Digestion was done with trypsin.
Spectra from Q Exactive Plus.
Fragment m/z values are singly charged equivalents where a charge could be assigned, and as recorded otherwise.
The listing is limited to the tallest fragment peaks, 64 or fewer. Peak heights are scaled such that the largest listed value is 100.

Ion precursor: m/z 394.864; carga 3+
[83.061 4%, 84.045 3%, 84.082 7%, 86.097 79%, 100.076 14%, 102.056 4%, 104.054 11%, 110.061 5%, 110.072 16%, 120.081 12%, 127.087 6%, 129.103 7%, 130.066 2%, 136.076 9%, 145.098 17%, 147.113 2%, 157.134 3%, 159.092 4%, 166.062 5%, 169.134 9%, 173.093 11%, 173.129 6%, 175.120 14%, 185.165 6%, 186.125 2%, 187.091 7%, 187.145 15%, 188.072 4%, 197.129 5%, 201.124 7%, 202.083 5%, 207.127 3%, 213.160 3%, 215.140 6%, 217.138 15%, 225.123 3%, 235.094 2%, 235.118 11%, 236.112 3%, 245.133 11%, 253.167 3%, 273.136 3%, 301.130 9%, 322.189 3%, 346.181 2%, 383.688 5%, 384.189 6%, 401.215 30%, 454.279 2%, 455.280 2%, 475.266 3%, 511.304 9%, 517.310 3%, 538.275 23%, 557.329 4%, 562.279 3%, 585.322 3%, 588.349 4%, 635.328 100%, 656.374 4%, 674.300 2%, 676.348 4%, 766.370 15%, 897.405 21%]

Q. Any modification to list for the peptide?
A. No modification to report.

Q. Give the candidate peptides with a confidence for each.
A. ATIMMPHPER [0.99]

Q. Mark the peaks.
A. 175.120 y1; 401.215 y3; 538.275 y4; 635.328 y5; 766.370 y6; 383.688 y6^2+; 897.405 y7; 173.093 b2; 384.189 y3-17; 145.098 a2; 187.145 int TI-28; 197.129 int TI-18; 207.127 int PH-28; 215.140 int TI; 217.138 int IM-28; 235.118 int PH; 245.133 int IM; 346.181 int TIM; 84.045 Imm-E-18; 86.097 Imm-L/I; 102.056 Imm-E; 104.054 Imm-M; 110.072 Imm-H

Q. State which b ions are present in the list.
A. b2.

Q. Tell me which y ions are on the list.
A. y1, y3, y4, y5, y6 and y7.

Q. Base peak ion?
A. m/z 635.328: y5, the last 5 residues (PHPER), charge 1+.

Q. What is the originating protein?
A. Phosphoribosylformylglycinamidine synthase (purL, A0AAW6NS04), residues 1254 to 1263 (shared; other genes: 1).